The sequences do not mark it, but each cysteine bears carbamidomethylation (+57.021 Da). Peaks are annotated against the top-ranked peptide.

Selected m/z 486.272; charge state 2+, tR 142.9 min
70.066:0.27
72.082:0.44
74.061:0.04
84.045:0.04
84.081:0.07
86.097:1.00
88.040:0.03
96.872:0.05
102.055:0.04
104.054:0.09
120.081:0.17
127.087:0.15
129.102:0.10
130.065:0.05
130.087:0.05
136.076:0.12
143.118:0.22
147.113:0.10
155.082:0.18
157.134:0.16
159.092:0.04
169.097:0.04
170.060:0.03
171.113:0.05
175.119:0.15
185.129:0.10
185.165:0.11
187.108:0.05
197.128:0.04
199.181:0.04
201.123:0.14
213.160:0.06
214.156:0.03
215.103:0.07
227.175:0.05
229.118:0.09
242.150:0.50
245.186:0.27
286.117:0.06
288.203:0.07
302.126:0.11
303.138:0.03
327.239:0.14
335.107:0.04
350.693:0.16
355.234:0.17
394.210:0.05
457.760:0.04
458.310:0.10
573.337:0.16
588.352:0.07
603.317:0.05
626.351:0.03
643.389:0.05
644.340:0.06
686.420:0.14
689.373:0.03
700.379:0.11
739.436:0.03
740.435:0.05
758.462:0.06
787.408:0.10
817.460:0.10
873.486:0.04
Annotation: P immonium at 70.066, L/I immonium at 86.097, M immonium at 104.054, a2 at 127.087, b2 at 155.082, y1 at 175.119, y2 at 288.203, y8++ at 457.760, y4 at 458.310, y5 at 573.337, y6 at 686.420, y7 at 817.460
Leading candidate: GPMLN(+0.98)GIIR
Match probability: 0.99
Calculated mass: 970.5270 Da
Explained intensity: 34%
Bonds covered: 7 of 8
Observed mass: 970.529 Da

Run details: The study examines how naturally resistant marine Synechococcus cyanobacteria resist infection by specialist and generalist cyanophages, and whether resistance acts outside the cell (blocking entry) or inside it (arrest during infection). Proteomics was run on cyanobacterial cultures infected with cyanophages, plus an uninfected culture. Recorded for this sample: organism: Synechococcus; treatment: cyanophage infection. Digest: trypsin. Spectra were acquired by HCD fragmentation; the instrument was Q Exactive.